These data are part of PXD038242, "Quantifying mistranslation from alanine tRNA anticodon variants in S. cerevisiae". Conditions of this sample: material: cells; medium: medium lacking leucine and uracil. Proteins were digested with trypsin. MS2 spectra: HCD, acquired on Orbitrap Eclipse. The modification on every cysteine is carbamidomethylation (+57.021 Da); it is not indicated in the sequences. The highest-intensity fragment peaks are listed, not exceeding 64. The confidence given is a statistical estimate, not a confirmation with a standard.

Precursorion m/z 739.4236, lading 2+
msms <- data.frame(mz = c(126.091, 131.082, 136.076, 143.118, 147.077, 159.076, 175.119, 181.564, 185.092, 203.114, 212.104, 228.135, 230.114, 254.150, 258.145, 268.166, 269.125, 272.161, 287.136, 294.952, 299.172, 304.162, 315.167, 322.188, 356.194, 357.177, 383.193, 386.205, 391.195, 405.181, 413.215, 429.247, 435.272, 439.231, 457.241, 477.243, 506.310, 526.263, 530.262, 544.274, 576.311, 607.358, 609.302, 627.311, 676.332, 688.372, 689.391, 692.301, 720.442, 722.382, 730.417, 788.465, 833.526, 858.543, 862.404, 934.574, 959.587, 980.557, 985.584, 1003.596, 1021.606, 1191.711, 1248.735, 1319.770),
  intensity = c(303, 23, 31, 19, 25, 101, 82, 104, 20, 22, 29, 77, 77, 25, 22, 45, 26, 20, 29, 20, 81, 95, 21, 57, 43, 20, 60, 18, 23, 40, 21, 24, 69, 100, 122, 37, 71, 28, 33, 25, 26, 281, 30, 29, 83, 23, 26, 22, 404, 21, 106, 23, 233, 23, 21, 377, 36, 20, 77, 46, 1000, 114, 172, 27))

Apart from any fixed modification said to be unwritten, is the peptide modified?
Yes, as follows: acetylation on K5.

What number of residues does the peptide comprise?
14 residues in total.

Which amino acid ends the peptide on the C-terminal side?
Arginine (R).

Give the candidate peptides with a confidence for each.
* TGAGK(ac)STIITALFR | 0.99

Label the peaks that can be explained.
126.091 -> immonium K(ac)-NH3, 131.082 -> a2, 143.118 -> immonium K(ac), 159.076 -> b2, 175.119 -> y1, 212.104 -> b3-H2O, 228.135 -> int. GK(ac), 230.114 -> b3, 258.145 -> int. K(ac)S, 269.125 -> b4-H2O, 287.136 -> b4, 299.172 -> int. AGK(ac), 315.167 -> int. GK(ac)S, 322.188 -> y2, 356.194 -> int. GAGK(ac), 386.205 -> int. AGK(ac)S, 429.247 -> a5, 435.272 -> y3, 439.231 -> b5-H2O, 457.241 -> b5, 506.310 -> y4, 526.263 -> b6-H2O, 544.274 -> b6, 607.358 -> y5, 627.311 -> b7-H2O, 720.442 -> y6, 730.417 -> p-H2O²⁺, 833.526 -> y7, 934.574 -> y8, 1003.596 -> y9-H2O, 1021.606 -> y9, 1191.711 -> y10, 1248.735 -> y11, 1319.770 -> y12

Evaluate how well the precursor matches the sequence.
Referenced to the computed m/z of 739.4223, the error is +1.8 ppm.

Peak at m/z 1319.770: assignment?
m/z: 1319.770 | Ion: y12 | Description: the last 12 residues (AGKSTIITALFR), charge 1+